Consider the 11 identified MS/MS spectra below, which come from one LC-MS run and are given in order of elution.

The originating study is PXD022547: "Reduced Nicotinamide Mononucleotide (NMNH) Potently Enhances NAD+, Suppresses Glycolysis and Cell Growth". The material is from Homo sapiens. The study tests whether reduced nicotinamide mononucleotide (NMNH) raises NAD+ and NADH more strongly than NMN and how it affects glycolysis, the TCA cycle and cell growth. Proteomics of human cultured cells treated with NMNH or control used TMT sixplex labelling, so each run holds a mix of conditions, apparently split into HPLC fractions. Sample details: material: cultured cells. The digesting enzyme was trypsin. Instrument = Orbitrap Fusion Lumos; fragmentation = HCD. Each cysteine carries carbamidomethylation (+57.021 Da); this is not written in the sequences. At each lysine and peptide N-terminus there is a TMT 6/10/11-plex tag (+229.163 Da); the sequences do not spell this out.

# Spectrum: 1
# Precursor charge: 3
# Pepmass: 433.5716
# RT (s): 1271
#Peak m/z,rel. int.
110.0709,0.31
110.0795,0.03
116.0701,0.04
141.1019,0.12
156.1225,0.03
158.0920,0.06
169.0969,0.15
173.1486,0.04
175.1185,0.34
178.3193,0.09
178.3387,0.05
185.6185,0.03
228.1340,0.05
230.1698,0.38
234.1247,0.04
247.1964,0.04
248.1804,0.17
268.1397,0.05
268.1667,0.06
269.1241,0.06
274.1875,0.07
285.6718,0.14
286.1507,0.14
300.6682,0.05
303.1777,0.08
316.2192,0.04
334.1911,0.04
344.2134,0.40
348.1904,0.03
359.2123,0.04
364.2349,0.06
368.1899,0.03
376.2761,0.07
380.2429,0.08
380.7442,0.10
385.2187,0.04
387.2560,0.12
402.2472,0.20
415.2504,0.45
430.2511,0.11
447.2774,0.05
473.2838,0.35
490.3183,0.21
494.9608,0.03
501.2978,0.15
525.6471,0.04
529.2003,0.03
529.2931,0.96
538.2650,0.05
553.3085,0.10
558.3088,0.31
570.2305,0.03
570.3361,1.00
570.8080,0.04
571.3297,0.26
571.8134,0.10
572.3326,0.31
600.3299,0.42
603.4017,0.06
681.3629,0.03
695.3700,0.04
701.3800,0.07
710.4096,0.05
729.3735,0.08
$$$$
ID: NANAEPAVQR
Confidence: very high, 99%
PTMs: only the fixed ones
Calculated monoisotopic mass: 1297.6942 Da
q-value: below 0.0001
From protein: CD99 antigen (CD99, P14209)
Observed mass: 1297.693 Da
Fragment matches: 570.3361 (y5), 529.2931 (b3), 415.2504 (b2), 600.3299 (b4), 344.2134 (b1), 230.1698 (intact tag), 473.2838 (y4), 175.1185 (y1), 572.3326 (a4), 402.2472 (y3), 501.2978 (a3), 169.0969 (internal PA), 285.6718 (y5(2+)), 286.1507 (y2-17), 141.1019 (internal PA-28), 387.2560 (a2), 553.3085 (y5-17), 303.1777 (y2), 729.3735 (b5), 701.3800 (a5), 158.0920 (y1-17), 268.1667 (internal PAV), 228.1340 (internal VQ), 385.2187 (y3-17), 316.2192 (a1), 681.3629 (y6-18)

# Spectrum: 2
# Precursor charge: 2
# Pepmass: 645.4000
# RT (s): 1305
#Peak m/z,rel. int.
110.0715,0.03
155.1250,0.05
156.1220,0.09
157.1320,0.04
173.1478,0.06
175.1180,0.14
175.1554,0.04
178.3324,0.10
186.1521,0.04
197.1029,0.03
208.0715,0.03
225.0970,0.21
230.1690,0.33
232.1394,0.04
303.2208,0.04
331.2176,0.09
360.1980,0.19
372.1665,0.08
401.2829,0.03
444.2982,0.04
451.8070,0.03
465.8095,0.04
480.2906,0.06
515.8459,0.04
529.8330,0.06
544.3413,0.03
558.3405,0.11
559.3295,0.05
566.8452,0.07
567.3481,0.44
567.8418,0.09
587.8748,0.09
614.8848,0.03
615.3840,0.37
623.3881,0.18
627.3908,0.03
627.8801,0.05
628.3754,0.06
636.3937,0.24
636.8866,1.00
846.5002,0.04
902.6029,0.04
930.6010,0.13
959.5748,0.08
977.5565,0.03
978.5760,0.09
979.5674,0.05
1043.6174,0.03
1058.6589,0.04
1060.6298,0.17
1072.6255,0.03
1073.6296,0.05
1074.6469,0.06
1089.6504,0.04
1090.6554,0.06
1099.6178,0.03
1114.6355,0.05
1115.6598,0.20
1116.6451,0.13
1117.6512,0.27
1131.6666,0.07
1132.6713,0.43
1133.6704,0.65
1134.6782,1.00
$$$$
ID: TLKEQGR
Confidence: very high, 98%
PTMs: only the fixed ones
Calculated monoisotopic mass: 1288.7869 Da
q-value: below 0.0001
From protein: Isoleucine--tRNA ligase, cytoplasmic (IARS1, P41252)
Observed mass: 1288.785 Da
Fragment matches: 636.8866 (prec-17(2+)), 230.1690 (intact tag), 636.3937 (prec-18(2+)), 360.1980 (y3), 175.1180 (y1), 930.6010 (b4), 558.3405 (b6(2+)), 331.2176 (b1), 959.5748 (y6), 480.2906 (y6(2+)), 529.8330 (b5(2+)), 303.2208 (a1), 846.5002 (y5), 444.2982 (b2), 465.8095 (b4(2+)), 232.1394 (y2), 1058.6589 (b5), 902.6029 (a4)

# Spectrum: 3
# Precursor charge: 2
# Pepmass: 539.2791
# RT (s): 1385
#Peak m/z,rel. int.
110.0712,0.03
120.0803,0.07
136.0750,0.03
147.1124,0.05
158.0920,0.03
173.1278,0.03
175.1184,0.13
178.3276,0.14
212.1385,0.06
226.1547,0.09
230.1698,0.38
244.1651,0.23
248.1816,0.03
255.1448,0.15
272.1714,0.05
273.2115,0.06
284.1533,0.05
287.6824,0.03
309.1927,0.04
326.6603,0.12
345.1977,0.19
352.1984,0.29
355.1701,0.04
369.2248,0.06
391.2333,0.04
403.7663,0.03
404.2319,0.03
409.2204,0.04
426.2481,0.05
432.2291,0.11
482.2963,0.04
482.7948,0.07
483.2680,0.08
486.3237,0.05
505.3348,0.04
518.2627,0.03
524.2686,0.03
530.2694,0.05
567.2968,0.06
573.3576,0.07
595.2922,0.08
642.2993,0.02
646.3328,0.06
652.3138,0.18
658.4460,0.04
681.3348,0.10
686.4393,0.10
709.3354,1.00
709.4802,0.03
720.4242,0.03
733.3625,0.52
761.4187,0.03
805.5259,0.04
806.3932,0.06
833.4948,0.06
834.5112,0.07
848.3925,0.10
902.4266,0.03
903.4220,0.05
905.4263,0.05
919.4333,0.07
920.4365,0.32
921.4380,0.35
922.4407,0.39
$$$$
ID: DSYGGPPR
Confidence: very high, 99%
PTMs: only the fixed ones
Calculated monoisotopic mass: 1076.5454 Da
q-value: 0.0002
Observed mass: 1076.544 Da
Fragment matches: 709.3354 (b5), 733.3625 (y7), 230.1698 (intact tag), 352.1984 (y3-17), 345.1977 (b1), 652.3138 (b4), 255.1448 (y2-17), 175.1184 (y1), 432.2291 (b2), 483.2680 (y5), 595.2922 (b3), 646.3328 (y6), 567.2968 (a3), 369.2248 (y3), 806.3932 (b6), 272.1714 (y2), 530.2694 (prec-18(2+)), 426.2481 (y4), 409.2204 (y4-17), 136.0750 (immonium Y), 404.2319 (a2), 158.0920 (y1-17)

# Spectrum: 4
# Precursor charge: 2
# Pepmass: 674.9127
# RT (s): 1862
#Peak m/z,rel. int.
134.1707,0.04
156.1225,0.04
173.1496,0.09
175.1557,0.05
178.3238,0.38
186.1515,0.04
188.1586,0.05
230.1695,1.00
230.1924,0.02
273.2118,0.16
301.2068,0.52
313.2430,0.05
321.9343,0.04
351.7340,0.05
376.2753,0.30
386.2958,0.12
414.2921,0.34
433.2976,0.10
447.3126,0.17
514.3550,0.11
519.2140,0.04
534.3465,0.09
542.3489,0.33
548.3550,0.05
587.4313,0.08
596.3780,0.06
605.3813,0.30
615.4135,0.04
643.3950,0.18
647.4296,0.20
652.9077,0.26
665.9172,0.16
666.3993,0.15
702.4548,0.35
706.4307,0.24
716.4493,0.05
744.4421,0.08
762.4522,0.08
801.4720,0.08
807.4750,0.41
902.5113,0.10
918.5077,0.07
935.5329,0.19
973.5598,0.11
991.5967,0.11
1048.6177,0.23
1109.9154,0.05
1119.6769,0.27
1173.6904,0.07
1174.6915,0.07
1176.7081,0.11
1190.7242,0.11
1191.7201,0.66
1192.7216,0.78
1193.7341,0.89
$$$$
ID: ALQTTGTAK
Confidence: very high, 99%
PTMs: only the fixed ones
Calculated monoisotopic mass: 1347.8128 Da
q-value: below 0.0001
From protein: Nuclear pore complex protein Nup98-Nup96 (NUP98, P52948)
Observed mass: 1347.811 Da
Fragment matches: 230.1695 (intact tag), 301.2068 (b1), 807.4750 (y6), 414.2921 (b2), 542.3489 (b3), 605.3813 (y4), 376.2753 (y1), 706.4307 (y5), 1048.6177 (y8), 935.5329 (y7), 643.3950 (b4), 447.3126 (y2), 273.2118 (a1), 666.3993 (prec-17(2+)), 386.2958 (a2), 973.5598 (b8), 514.3550 (a3), 902.5113 (b7), 744.4421 (b5), 801.4720 (b6), 918.5077 (y7-17), 548.3550 (y3), 716.4493 (a5)

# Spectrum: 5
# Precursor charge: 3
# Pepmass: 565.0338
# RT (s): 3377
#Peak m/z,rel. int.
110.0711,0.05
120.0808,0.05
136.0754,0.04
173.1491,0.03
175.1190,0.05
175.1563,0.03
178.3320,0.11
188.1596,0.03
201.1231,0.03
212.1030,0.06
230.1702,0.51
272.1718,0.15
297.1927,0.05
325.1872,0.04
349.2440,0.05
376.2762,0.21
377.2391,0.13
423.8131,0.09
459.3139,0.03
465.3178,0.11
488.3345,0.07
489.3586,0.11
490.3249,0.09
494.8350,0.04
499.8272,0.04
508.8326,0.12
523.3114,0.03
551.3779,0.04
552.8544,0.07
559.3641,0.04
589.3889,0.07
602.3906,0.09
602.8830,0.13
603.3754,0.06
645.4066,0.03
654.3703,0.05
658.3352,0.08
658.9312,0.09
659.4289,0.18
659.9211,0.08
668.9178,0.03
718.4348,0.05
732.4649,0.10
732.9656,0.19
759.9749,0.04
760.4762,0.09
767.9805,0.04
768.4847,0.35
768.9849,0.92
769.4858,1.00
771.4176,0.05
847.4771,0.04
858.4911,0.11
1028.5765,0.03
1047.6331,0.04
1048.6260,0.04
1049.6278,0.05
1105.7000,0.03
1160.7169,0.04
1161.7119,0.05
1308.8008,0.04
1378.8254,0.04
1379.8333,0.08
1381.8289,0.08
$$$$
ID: FLVEEKIK
Confidence: very high, 99%
PTMs: only the fixed ones
Calculated monoisotopic mass: 1692.0794 Da
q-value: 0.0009
From protein: Ubiquitin carboxyl-terminal hydrolase 5 (USP5, P45974)
Observed mass: 1692.080 Da
Fragment matches: 230.1702 (intact tag), 376.2762 (y1), 377.2391 (b1), 489.3586 (y2), 423.8131 (y3(2+)), 658.9312 (y7(2+)), 490.3249 (b2), 602.3906 (y6(2+)), 488.3345 (y4(2+)), 589.3889 (b3), 552.8544 (y5(2+)), 718.4348 (b4), 120.0808 (immonium F), 349.2440 (a1), 847.4771 (b5), 559.3641 (prec-17(3+))

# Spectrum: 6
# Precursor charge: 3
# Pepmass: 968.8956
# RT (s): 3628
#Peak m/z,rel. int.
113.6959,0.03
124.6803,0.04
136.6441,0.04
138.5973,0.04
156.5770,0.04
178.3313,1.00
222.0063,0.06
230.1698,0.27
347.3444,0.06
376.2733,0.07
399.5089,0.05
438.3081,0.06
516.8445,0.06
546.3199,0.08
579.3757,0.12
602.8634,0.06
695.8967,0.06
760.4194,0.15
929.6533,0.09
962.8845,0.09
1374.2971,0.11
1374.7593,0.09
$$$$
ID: KGFNEGLWEIDNNPKVK
Confidence: high, 90%
PTMs: only the fixed ones
Calculated monoisotopic mass: 2903.6681 Da
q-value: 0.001
From protein: PC4 and SFRS1-interacting protein (PSIP1, O75475)
Observed mass: 2903.665 Da
Fragment matches: 230.1698 (intact tag), 760.4194 (b9(2+)), 579.3757 (y6(2+)), 929.6533 (y4), 962.8845 (prec-18(3+)), 546.3199 (b6(2+)), 376.2733 (y1), 695.8967 (b8(2+)), 602.8634 (b7(2+))

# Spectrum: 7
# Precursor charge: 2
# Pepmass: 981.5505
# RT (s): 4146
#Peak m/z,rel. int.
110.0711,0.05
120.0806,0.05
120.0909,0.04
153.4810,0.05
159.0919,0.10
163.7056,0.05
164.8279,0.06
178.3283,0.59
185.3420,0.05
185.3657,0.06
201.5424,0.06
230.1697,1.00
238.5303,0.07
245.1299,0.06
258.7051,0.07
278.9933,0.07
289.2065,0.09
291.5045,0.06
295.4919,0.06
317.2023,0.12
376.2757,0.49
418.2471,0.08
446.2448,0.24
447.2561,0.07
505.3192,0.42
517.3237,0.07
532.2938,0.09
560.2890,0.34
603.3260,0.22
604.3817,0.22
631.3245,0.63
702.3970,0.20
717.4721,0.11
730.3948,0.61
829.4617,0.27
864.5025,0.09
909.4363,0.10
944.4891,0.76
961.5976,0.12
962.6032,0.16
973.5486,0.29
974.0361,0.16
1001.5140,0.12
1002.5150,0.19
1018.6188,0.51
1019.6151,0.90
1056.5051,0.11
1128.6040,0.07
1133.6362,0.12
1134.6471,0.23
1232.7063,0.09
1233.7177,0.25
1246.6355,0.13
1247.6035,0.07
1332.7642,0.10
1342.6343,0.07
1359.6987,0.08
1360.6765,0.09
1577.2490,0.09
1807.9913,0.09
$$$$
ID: SENAVVDGPFLVEK
Confidence: very high, 99%
PTMs: only the fixed ones
Calculated monoisotopic mass: 1961.0875 Da
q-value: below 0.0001
From protein: NHL repeat-containing protein 2 (NHLRC2, Q8NBF2)
Observed mass: 1961.086 Da
Fragment matches: 230.1697 (intact tag), 944.4891 (b7), 631.3245 (b4), 730.3948 (b5), 1018.6188 (y7), 376.2757 (y1), 505.3192 (y2), 560.2890 (b3), 829.4617 (b6), 446.2448 (b2), 604.3817 (y3), 603.3260 (a4), 702.3970 (a5), 1001.5140 (b8), 961.5976 (y6), 1133.6362 (y8), 317.2023 (b1), 717.4721 (y4), 532.2938 (a3), 289.2065 (a1), 1232.7063 (y9), 418.2471 (a2), 245.1299 (internal PF), 120.0806 (immonium F)

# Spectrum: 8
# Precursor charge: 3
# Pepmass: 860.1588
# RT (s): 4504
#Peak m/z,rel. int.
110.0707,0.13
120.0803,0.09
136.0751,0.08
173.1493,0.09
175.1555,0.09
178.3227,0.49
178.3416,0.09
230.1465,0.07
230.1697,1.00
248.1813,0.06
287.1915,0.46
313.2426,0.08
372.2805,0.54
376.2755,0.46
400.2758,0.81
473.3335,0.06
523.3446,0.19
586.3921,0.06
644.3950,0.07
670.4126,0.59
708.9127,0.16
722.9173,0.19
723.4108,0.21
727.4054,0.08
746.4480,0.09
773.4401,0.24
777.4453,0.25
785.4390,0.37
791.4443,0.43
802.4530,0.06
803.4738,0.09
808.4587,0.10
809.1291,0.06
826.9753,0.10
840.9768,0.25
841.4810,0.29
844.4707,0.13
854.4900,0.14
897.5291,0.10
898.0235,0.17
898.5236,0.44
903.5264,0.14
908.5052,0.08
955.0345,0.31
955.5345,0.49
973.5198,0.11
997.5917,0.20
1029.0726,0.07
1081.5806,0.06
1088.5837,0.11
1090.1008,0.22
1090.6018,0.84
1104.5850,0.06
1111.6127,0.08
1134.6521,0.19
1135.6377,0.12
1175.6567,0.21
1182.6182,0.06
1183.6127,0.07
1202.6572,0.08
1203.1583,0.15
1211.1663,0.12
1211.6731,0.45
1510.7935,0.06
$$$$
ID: GLPFEAENKHVIDFFK
Confidence: very high, 99%
PTMs: only the fixed ones
Calculated monoisotopic mass: 2577.4564 Da
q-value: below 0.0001
From protein: RNA-binding protein 12 (RBM12, Q9NTZ6)
Observed mass: 2577.455 Da
Fragment matches: 230.1697 (intact tag), 400.2758 (b2), 670.4126 (y3), 372.2805 (a2), 955.5345 (b13(2+) isotope), 376.2755 (y1), 287.1915 (b1), 898.5236 (y5), 791.4443 (b10(2+)), 785.4390 (y4), 955.0345 (b13(2+)), 841.4810 (b11(2+) isotope), 840.9768 (b11(2+)), 773.4401 (b5), 1090.1008 (y14(2+)), 997.5917 (y6), 1134.6521 (y7), 523.3446 (y2), 722.9173 (b9(2+)), 903.5264 (y11(2+)), 854.4900 (prec-17(3+)), 110.0707 (immonium H), 844.4707 (b6), 973.5198 (b7), 803.4738 (y9(2+)), 120.0803 (immonium F), 644.3950 (b4), 1081.5806 (y14-17(2+))

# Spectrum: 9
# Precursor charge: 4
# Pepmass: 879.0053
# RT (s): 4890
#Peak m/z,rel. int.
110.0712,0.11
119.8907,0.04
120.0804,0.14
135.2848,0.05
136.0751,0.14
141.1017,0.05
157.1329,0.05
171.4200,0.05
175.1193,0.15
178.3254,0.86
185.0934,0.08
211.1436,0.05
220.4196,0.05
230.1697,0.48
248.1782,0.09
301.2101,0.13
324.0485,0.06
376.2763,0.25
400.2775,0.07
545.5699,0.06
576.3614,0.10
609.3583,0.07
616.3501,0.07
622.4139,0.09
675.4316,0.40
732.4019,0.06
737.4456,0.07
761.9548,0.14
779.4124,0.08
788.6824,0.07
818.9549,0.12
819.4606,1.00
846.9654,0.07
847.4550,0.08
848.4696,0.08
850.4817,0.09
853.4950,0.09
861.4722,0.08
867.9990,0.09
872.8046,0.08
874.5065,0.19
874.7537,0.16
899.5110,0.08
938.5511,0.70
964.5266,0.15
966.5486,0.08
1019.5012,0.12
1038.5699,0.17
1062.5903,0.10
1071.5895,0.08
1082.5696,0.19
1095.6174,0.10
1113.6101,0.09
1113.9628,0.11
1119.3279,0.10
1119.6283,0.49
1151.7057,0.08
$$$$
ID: AVSEYVSSIKDPSNLDVVGKDVFK
Confidence: very high, 99%
PTMs: only the fixed ones
Calculated monoisotopic mass: 3511.9949 Da
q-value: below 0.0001
From protein: Constitutive coactivator of PPAR-gamma-like protein 2 (FAM120C, Q9NX05)
Observed mass: 3511.992 Da
Fragment matches: 819.4606 (b11(2+)), 938.5511 (y13(2+)), 230.1697 (intact tag), 675.4316 (y8(2+)), 376.2763 (y1), 1082.5696 (b16(2+)), 874.5065 (prec-18(4+)), 1038.5699 (y22(3+)), 874.7537 (prec-17(4+)), 964.5266 (b21(3+)), 761.9548 (b10(2+)), 120.0804 (immonium F), 136.0751 (immonium Y), 301.2101 (b1), 576.3614 (y6(2+)), 622.4139 (y3), 867.9990 (b12(2+)), 1151.7057 (y6), 966.5486 (y20(3+)), 779.4124 (b5), 1071.5895 (y23(3+)), 185.0934 (internal PS), 737.4456 (y4), 616.3501 (b4), 400.2775 (b2)

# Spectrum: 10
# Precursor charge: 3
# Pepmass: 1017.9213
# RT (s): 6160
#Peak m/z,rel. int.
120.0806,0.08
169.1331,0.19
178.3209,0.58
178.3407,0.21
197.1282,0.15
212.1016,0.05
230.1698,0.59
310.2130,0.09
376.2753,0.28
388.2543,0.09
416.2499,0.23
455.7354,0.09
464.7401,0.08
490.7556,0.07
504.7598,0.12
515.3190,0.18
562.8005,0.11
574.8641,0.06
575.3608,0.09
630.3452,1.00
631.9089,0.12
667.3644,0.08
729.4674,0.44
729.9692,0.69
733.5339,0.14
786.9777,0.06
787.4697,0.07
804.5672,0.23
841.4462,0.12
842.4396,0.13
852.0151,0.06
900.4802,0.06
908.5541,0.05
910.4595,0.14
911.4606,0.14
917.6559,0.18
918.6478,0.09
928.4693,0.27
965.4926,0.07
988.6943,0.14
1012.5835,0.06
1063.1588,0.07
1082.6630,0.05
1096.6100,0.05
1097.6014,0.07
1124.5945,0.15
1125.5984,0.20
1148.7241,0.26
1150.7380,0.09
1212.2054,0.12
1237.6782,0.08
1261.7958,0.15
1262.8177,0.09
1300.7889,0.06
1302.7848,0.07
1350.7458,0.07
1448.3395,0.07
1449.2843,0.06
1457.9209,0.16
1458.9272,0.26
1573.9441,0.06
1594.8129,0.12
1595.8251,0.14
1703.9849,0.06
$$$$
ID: WVDPNSPVLLEDPVLCALAKK
Confidence: very high, 99%
PTMs: only the fixed ones
Calculated monoisotopic mass: 3050.7447 Da
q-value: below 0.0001
Observed mass: 3050.742 Da
Fragment matches: 630.3452 (b3), 729.9692 (y9(2+) isotope), 230.1698 (intact tag), 729.4674 (y9(2+)), 376.2753 (y1), 928.4693 (b6), 1458.9272 (y9 isotope), 1148.7241 (y6), 804.5672 (y3), 416.2499 (b1), 1125.5984 (b8 isotope), 169.1331 (internal PV-28), 515.3190 (b2), 917.6559 (y4), 1457.9209 (y9), 197.1282 (internal PV), 1261.7958 (y7), 1124.5945 (b8), 988.6943 (y5), 911.4606 (b6-18 isotope), 733.5339 (y2), 910.4595 (b6-18), 841.4462 (b5), 310.2130 (internal PVL), 388.2543 (a1), 1237.6782 (b9), 667.3644 (internal PVLLED), 900.4802 (a6), 786.9777 (y10(2+)), 574.8641 (y6(2+)), 212.1016 (internal PN)

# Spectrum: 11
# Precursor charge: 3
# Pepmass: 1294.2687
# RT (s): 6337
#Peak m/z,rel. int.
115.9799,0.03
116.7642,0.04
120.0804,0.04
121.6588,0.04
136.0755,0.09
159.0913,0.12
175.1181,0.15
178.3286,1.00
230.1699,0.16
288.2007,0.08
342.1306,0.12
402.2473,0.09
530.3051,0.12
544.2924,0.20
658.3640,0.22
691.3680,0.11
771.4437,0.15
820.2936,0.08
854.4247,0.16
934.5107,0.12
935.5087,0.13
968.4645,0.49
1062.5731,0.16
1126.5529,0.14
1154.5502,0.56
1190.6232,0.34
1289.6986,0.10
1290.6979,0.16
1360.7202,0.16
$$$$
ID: AQDFYNWPDESFDEMDSTLAVQQYIQQNIR
Confidence: very high, 99%
PTMs: only the fixed ones
Calculated monoisotopic mass: 3879.7889 Da
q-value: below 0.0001
From protein: MOB-like protein phocein (MOB4, Q9Y3A3)
Observed mass: 3879.784 Da
Fragment matches: 1154.5502 (b7), 968.4645 (b6), 1190.6232 (y9), 658.3640 (y5), 544.2924 (b3), 230.1699 (intact tag), 1360.7202 (y11), 854.4247 (b5), 1062.5731 (y8), 771.4437 (y6), 175.1181 (y1), 1126.5529 (a7), 935.5087 (y7 isotope), 934.5107 (y7), 342.1306 (internal PDE), 530.3051 (y4), 159.0913 (immonium W), 691.3680 (b4), 1289.6986 (y10), 402.2473 (y3), 136.0755 (immonium Y), 288.2007 (y2), 120.0804 (immonium F)